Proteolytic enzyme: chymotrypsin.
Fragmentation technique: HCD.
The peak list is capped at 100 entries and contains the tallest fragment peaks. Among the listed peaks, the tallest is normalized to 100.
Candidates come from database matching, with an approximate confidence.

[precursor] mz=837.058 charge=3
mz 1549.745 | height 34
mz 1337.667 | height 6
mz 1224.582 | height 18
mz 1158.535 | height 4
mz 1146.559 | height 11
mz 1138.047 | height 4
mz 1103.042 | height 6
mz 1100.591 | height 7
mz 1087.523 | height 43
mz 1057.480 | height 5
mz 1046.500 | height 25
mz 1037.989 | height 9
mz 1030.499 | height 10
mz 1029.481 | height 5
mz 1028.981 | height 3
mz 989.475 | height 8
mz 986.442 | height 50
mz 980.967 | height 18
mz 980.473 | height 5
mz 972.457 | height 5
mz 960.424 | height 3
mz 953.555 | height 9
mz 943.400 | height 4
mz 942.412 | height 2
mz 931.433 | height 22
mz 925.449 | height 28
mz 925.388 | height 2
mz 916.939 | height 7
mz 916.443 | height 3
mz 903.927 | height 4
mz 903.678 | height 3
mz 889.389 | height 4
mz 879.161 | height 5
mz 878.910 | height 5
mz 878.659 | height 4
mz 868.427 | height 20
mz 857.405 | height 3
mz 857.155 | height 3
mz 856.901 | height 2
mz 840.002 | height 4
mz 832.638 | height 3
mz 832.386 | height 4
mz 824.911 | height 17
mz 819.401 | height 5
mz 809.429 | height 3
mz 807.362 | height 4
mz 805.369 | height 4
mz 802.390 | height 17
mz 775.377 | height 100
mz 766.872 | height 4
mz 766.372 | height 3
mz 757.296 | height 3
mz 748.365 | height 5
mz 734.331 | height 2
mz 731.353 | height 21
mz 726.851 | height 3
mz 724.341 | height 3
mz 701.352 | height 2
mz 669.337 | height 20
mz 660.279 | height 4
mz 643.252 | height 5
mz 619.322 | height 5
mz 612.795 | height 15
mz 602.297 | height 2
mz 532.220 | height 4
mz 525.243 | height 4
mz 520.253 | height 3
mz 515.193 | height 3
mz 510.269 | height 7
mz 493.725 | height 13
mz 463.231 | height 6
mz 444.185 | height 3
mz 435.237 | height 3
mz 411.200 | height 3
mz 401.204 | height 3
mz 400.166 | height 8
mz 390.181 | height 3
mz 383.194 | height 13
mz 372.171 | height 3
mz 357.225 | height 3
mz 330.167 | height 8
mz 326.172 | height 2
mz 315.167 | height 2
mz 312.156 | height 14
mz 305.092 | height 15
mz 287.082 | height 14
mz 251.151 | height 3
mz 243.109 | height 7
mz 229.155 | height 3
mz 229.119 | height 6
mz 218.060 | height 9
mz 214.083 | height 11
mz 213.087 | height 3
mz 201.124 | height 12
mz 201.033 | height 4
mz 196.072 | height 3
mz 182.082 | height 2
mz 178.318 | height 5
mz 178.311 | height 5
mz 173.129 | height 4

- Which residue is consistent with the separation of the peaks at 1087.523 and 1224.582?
  Delta = 137.059; match: histidine (H) (residue mass 137.059).

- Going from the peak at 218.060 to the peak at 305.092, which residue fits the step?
  Gap: 87.032 | Match: serine (S) | Residue mass: 87.032

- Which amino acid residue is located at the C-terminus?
  M (methionine).

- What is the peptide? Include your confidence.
  GC(cam)SLNQNSVPDIHGVEAPAREGAM
Confidence: confident, 99%

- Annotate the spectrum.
  y15++ at 775.377, y11 at 1087.523, y15 at 1549.745, y18++ at 925.449, y20++ at 1046.500, y9 at 931.433, y7 at 731.353, y13++ at 669.337, y17++ at 868.427, y19-NH3++ at 980.967, y12 at 1224.582, y16++ at 824.911, y8 at 802.390, y12++ at 612.795, b3 at 305.092, b3-H2O at 287.082, internal VPD at 312.156, internal SL at 201.124, y22++ at 1146.559, y10 at 1030.499, b2 at 218.060, y20-NH3++ at 1037.989, y19++ at 989.475, b4-H2O at 400.166, internal NQ at 243.109, y18-NH3++ at 916.939, internal DI at 229.119, internal PDIH at 463.231, y13 at 1337.667, y21++ at 1103.042, b10 at 1057.480, internal PDIHGV at 619.322, b6-NH3 at 643.252, a10 at 1029.481, y19-H2O++ at 980.473, y22-NH3++ at 1138.047, internal SL-CO at 173.129, b6 at 660.279, b5 at 532.220, y15-H2O++ iso1 at 766.872, b9-NH3 at 943.400, internal IH at 251.151, internal PDIHG at 520.253, y15-H2O++ at 766.372, b5-NH3 at 515.193, b7-NH3 at 757.296, internal PD at 213.087, y18-H2O++ at 916.443, internal NQNS at 444.185, b9 at 960.424, y14++ at 726.851, internal PDI at 326.172, b9-H2O at 942.412, internal SLN at 315.167

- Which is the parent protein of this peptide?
  Dystroglycan 1 (DAG1, Q14118), residues 263 to 286.

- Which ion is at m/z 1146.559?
  The peak at m/z 1146.559 is the ion y22++, which here means the last 22 residues (SLNQNSVPDIHGVEAPAREGAM), charge 2+.

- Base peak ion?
  The ion at m/z 775.377 is y15++, corresponding to the last 15 residues (PDIHGVEAPAREGAM), charge 2+.